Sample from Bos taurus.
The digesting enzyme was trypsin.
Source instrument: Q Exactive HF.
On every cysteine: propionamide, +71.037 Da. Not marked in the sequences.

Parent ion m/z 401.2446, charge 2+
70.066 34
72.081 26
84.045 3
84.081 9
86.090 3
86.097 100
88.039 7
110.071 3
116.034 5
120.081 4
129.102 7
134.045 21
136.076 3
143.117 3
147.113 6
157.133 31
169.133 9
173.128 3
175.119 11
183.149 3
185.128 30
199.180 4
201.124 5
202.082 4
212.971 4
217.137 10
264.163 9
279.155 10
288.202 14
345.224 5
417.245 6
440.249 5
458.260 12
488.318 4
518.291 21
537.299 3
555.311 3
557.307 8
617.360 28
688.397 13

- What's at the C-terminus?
  Arginine [R].

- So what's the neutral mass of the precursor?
  The expression (m/z − 1.00728) × 2 evaluates to 800.475 Da.

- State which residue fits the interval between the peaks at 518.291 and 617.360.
  The gap comes to 99.069. The residue that fits is valine (V), residue mass 99.068.

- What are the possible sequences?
  LAVTELR
Reliability: 99%

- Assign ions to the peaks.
  72.081 is imm(V) | 84.045 is imm(E-H2O) | 86.097 is imm(L/I) | 157.133 is a2 | 173.128 is int VT-CO | 175.119 is y1 | 185.128 is b2 | 201.124 is int VT | 288.202 is y2 | 417.245 is y3 | 518.291 is y4 | 617.360 is y5 | 688.397 is y6

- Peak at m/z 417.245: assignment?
  Ion y3 is the peak at m/z 417.245: the last 3 residues (ELR), charge 1+.